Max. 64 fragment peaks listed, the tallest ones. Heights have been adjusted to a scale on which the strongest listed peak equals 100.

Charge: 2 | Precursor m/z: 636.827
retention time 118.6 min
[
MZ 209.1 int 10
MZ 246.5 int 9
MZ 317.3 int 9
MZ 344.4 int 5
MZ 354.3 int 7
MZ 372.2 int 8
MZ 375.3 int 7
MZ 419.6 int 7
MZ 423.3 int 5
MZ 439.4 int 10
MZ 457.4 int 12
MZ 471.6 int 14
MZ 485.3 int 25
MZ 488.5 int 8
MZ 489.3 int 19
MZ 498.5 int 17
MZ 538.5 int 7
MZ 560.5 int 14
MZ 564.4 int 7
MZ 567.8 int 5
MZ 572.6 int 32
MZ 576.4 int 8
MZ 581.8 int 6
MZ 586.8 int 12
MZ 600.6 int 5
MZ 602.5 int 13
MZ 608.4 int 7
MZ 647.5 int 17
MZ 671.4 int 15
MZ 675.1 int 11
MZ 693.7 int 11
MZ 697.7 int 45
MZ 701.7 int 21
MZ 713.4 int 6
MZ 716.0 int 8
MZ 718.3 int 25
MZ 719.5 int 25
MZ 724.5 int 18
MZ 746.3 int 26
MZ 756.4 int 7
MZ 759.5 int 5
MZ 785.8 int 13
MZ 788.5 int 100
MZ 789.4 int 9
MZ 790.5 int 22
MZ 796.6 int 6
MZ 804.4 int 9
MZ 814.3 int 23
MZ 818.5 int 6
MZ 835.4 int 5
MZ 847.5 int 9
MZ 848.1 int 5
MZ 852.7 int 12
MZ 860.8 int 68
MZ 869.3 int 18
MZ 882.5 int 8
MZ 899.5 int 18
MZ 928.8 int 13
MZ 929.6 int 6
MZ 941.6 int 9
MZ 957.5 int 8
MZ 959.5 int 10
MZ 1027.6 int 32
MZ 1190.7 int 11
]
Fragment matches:
b3-H2O: 354.3
b3: 372.2
y3: 375.3
a4: 457.4
b4: 485.3
y4: 488.5
y5: 602.5
b5: 671.4
y6: 788.5
y6+i: 789.4
b8: 1027.6
Top hit: (+27.99)-IDDIWNLEVK (confidence 85%); something unlisted (confidence 15%)
Chemical formula: C58H89N13O19; Calculated mass: 1271.6398 Da; Precursor neutral mass: 1271.639 Da

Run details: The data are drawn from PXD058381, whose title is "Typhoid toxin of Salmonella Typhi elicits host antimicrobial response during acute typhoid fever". Species of origin: Homo sapiens. Plasma immunodepleted of 14 abundant proteins (MARS-14), acetone precipitated, S-Trap trypsin digestion; nanoLC (125 min gradient, C18) on Orbitrap Elite, label-free quantification with MaxQuant. Conditions of this sample: material: blood plasma, immunodepleted of 14 abundant proteins. Digestion protease: trypsin. Peptides were fragmented with CID and the spectra were recorded on LTQ Orbitrap Elite. The fragment scans are low resolution (about ±0.5 m/z).